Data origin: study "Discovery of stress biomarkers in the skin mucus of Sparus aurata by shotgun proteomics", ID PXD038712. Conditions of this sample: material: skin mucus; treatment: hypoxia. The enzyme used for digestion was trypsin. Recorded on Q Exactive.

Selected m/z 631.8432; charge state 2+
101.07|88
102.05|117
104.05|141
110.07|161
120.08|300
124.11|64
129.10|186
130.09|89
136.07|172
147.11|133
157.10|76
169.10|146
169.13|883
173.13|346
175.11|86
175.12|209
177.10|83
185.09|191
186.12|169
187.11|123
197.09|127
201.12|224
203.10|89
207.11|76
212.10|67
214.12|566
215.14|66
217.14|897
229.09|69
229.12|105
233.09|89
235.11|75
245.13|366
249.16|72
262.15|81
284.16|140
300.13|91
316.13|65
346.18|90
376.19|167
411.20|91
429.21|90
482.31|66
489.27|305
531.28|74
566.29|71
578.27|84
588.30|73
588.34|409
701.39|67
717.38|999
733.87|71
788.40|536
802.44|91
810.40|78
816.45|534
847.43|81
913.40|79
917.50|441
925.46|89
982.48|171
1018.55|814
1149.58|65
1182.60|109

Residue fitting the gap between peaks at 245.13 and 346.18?
Observed 101.05, residue mass 101.05, matched to threonine (T).

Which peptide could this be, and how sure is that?
1. LMTTVEVLNSR 0.99

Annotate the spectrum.
E immonium	102.05
M immonium	104.05
int(TV-CO)	173.13
int(TT-CO)	175.11
y1	175.12
int(TT-H2O)	185.09
int(TV)	201.12
int(TT)	203.10
a2	217.14
int(VE)	229.12
int(MT)	233.09
b2	245.13
y2	262.15
b3	346.18
y3	376.19
b4-H2O	429.21
y4	489.27
y10-H2O^2+	566.29
y5	588.34
y6	717.38
y7	816.45
y8	917.50
y9	1018.55
y10	1149.58
Probable co-eluting peptide: VNVNGGAVSLGHPIGMSGAR/3 at m/z 631.66, with b2 214.12, y6 578.27, y8 788.40, y9 925.46, y10 982.48, y12 1182.60